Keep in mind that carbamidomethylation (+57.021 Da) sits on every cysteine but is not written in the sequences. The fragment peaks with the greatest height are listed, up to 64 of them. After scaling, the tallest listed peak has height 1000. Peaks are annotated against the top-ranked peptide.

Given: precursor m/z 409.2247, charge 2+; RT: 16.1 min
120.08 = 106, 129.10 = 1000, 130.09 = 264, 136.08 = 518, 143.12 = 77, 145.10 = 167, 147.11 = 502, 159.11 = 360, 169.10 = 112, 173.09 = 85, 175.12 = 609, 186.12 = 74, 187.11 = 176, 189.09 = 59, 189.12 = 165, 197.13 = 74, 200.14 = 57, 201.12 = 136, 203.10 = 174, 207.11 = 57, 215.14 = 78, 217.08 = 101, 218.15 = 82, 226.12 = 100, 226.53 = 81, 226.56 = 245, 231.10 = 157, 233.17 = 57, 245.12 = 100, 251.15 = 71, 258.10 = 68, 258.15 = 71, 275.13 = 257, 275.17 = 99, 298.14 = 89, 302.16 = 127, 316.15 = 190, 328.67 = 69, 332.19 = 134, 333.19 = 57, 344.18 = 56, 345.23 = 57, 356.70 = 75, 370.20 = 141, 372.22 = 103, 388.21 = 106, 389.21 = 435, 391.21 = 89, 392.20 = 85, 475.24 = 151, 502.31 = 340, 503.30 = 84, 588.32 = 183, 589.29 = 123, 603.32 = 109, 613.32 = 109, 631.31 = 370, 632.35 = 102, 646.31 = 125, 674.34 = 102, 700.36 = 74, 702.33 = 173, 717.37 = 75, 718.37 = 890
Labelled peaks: 147.11 [y1 +K], 218.15 [y2 +A], 275.17 [y3 +G], 332.19 [y4 +G], 389.21 [y5 +G], 718.37 [y8 +SEI], 187.11 [b2 +VS], 316.15 [b3 +E], 129.10 [y1-H2O], 130.09 [y1-NH3], 200.14 [y2-H2O], 201.12 [y2-NH3], 700.36 [y8-H2O], 169.10 [b2-H2O], 298.14 [b3-H2O], 159.11 [a2]
Likeliest peptide: VSEIGGGAK
Match confidence: almost certain
Theoretical neutral mass: 816.4341 Da
Error: +0.9 ppm
Matched intensity: 41%
Bonds covered: 8 of 8
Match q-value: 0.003
Peptide ends: one end was not made by the enzyme
Order taken from the database: none

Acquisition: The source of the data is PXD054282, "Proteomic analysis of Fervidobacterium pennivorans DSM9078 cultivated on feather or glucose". The origin of the sample is Fervidobacterium pennivorans DSM 9078. Experimental condition: strain: DSM 9078; genome: CP003260. The sample was digested using trypsin. The spectra were recorded on Orbitrap Exploris 480.